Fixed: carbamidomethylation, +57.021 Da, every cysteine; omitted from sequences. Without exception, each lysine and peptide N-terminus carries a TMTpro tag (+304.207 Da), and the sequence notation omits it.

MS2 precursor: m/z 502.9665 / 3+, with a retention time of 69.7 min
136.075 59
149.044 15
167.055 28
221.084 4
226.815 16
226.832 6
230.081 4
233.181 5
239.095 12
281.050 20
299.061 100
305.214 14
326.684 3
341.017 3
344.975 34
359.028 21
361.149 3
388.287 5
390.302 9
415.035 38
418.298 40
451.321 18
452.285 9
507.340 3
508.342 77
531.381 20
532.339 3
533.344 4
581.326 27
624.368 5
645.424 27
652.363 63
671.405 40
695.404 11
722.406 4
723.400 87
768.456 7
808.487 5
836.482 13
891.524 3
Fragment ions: 451.321 is y(1) +K | 508.342 is y(2) +G | 671.405 is y(3) +Y | 452.285 is b(1) +F | 581.326 is b(2) +E | 652.363 is b(3) +A | 723.400 is b(4) +A | 836.482 is b(5) +I | 624.368 is a(3) | 695.404 is a(4) | 808.487 is a(5) | 136.075 is Imm-Y | 305.214 is intact tag
Hits:
* FEAAIYGK (prob. 99%)
Elemental formula: C59[13C]14H113N11[15N]4O18 | Theoretical neutral mass: 1505.8739 Da | Intensity explained: 50% | Cleavages seen: 7 of 7 | From protein: Lipoprotein (Bd0998, Q6MP66) | Protein positions: 276-283 | Organism: Bdellovibrio bacteriovorus | Observed mass: 1505.878 Da | Order taken from the database: none

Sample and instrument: The sample material stems from Bdellovibrio bacteriovorus HD100. Digestion of the proteins employed trypsin. These spectra were measured on Orbitrap Fusion Lumos.